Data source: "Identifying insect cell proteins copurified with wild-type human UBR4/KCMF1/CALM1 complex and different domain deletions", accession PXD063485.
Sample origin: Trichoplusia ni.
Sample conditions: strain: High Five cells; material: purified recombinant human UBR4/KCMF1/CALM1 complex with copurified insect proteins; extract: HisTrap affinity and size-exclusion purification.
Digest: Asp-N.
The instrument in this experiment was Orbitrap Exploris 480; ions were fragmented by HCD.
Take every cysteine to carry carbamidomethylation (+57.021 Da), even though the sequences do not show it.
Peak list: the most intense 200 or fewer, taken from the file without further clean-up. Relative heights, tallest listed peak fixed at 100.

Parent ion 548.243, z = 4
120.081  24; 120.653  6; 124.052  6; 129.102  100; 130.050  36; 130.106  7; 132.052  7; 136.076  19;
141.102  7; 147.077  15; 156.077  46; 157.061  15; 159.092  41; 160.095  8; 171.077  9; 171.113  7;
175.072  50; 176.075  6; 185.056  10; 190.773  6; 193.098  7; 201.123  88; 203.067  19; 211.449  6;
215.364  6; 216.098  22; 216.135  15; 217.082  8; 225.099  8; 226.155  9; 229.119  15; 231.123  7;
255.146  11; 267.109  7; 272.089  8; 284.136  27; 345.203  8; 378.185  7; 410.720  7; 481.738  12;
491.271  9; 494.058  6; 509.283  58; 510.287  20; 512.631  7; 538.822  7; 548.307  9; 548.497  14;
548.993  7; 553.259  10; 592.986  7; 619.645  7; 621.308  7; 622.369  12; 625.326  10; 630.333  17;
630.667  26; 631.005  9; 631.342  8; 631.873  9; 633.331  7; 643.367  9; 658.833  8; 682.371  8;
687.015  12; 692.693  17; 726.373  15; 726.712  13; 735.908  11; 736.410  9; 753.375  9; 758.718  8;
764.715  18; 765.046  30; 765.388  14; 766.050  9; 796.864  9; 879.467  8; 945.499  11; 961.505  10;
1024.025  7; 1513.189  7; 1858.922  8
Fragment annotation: 509.283 [y_4+], 175.072 [a_2+], 130.050 [y_1-NH3+], 284.136 [y_2+], 120.081 [F immonium], 216.098 [int. SGA], 510.287 [y_4+ M+1], 136.076 [Y immonium], 203.067 [b_2+], 147.077 [y_1+], 622.369 [y_5+], 255.146 [y_4++], 185.056 [b_2-H2O+], 491.271 [y_4-H2O+], 272.089 [b_3-H2O+], 410.720 [y_7-NH3++], 267.109 [y_2-NH3+], 176.075 [a_2+ M+1]
Peptide call: DSSGAFHGYSNDDTNLPKHQ [0.90]
Calculated monoisotopic mass: 2188.9410 Da
Share of listed intensity explained: 29%
Bonds covered: 5 of 19
Measured neutral mass: 2188.943 Da